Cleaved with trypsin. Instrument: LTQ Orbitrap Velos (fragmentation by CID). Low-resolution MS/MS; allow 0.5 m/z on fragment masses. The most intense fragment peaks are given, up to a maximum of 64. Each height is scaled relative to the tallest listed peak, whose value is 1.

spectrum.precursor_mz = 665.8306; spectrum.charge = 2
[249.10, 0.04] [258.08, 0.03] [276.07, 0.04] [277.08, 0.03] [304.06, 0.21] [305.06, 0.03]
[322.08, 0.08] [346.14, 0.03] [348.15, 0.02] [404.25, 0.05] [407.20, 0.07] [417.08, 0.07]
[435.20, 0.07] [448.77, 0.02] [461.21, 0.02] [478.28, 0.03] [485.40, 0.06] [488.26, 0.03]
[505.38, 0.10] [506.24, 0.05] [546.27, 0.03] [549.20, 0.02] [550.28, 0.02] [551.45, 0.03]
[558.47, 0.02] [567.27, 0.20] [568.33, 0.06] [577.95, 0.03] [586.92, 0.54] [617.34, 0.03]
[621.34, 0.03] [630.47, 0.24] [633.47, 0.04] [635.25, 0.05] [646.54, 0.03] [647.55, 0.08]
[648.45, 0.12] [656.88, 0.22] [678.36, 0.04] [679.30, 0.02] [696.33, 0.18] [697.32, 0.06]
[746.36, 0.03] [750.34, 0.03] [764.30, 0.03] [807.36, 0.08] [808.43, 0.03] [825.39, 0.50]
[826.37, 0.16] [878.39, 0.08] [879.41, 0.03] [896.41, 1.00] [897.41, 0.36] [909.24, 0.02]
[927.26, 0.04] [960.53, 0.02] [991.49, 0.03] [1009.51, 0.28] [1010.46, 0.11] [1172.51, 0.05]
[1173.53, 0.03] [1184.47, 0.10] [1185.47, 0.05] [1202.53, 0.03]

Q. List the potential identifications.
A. ASYLAEEYKEK - 0.99

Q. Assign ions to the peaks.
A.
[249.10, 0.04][?] [258.08, 0.03][y(2)-H2O] [276.07, 0.04][y(2)] [277.08, 0.03][?] [304.06, 0.21][b(3)-H2O] [305.06, 0.03][?]
[322.08, 0.08][b(3)] [346.14, 0.03][?] [348.15, 0.02][?] [404.25, 0.05][y(3)] [407.20, 0.07][a(4)] [417.08, 0.07][?]
[435.20, 0.07][b(4)] [448.77, 0.02][y(7)^2] [461.21, 0.02][?] [478.28, 0.03][a(5)] [485.40, 0.06][?] [488.26, 0.03][b(5)-H2O]
[505.38, 0.10][y(8)^2] [506.24, 0.05][b(5)] [546.27, 0.03][?] [549.20, 0.02][y(4)-H2O] [550.28, 0.02][y(4)-NH3] [551.45, 0.03][?]
[558.47, 0.02][?] [567.27, 0.20][y(4)] [568.33, 0.06][y(4)+i] [577.95, 0.03][?] [586.92, 0.54][y(9)^2] [617.34, 0.03][b(6)-H2O]
[621.34, 0.03][?] [630.47, 0.24][y(10)^2] [633.47, 0.04][?] [635.25, 0.05][b(6)] [646.54, 0.03][?] [647.55, 0.08][?]
[648.45, 0.12][?] [656.88, 0.22][precursor-H2O^2] [678.36, 0.04][y(5)-H2O] [679.30, 0.02][?] [696.33, 0.18][y(5)] [697.32, 0.06][y(5)+i]
[746.36, 0.03][b(7)-H2O] [750.34, 0.03][?] [764.30, 0.03][b(7)] [807.36, 0.08][y(6)-H2O] [808.43, 0.03][?] [825.39, 0.50][y(6)]
[826.37, 0.16][y(6)+i] [878.39, 0.08][y(7)-H2O] [879.41, 0.03][?] [896.41, 1.00][y(7)] [897.41, 0.36][y(7)+i] [909.24, 0.02][?]
[927.26, 0.04][?] [960.53, 0.02][?] [991.49, 0.03][y(8)-H2O] [1009.51, 0.28][y(8)] [1010.46, 0.11][y(8)+i] [1172.51, 0.05][y(9)]
[1173.53, 0.03][y(9)+i] [1184.47, 0.10][b(10)] [1185.47, 0.05][b(10)+i] [1202.53, 0.03][?]

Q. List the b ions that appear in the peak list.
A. b3, b4, b5, b6, b7 and b10.

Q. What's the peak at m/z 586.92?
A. m/z 586.92, ion y(9)^2, the last 9 residues (YLAEEYKEK), charge 2+.

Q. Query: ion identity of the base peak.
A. The annotation at m/z 896.41 is y(7), which stands for the last 7 residues (AEEYKEK), charge 1+.

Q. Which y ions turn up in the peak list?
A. y2, y3, y4, y5, y6, y7, y8, y9 and y10.